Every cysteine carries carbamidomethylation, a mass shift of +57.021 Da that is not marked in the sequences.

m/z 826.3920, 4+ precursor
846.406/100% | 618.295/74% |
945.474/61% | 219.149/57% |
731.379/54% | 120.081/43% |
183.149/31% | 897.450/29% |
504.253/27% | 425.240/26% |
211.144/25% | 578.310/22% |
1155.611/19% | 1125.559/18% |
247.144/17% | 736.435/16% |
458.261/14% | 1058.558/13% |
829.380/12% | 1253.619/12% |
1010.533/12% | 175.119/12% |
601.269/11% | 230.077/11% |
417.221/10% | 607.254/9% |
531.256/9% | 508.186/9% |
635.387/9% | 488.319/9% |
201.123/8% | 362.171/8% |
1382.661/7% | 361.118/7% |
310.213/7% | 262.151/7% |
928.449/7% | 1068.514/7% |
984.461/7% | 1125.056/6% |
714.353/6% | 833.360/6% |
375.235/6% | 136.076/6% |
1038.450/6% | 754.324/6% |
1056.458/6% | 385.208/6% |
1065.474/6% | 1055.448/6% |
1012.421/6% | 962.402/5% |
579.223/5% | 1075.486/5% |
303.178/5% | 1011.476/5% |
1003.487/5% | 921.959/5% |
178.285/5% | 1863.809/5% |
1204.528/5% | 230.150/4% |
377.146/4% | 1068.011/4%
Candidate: FVDGGMFATELEYMRDPSTPLVDLNSNQR - almost certain
Modifications: none; Chemical formula: C143H220N38O48S2; Calculated mass: 3301.5384 Da; Error: +0.2 ppm; Explained intensity: 75%; Cleavages seen: 18 of 28; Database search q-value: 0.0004; Taxon: Homo sapiens; Precursor neutral mass: 3301.539 Da
Assignments: 175.12 (y1+) | 303.18 (y2+) | 417.22 (y3+) | 504.25 (y4+) | 618.30 (y5+) | 731.38 (y6+) | 846.41 (y7+) | 945.47 (y8+) | 1058.56 (y9+) | 1155.61 (y10+) | 578.31 (y10++) | 921.96 (y16++) | 1003.49 (y17++) | 1068.01 (y18++) | 247.14 (b2+) | 362.17 (b3+) | 607.25 (b6+) | 754.32 (b7+) | 1055.45 (b10+) | 601.27 (y5-NH3+) | 714.35 (y6-NH3+) | 829.38 (y7-NH3+) | 928.45 (y8-NH3+) | 1065.47 (b19-H2O++) | 219.15 (a2+) | 183.15 (int(PL-CO)) | 211.14 (int(PL)) | 230.08 (int(DGG)) | 310.21 (int(PLV)) | 361.12 (int(DGGM)) | 425.24 (int(PLVD)) | 120.08 (Imm-F) | 136.08 (Imm-Y) | 1056.46 (b10+ M+1) | 1068.51 (y18++ M+1)

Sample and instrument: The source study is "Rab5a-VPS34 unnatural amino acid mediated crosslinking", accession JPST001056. Sample source (organism): Homo sapiens. Recorded for this sample: material: SDS-PAGE gel band of crosslinked product (~126 kDa); treatment: crosslinking with Rab5a(Q79L)-GTP carrying BrCO6K at position 84; crosslinking partner: VPS34 complex II. For digestion, trypsin was used. For these measurements the instrument was Orbitrap Fusion Lumos.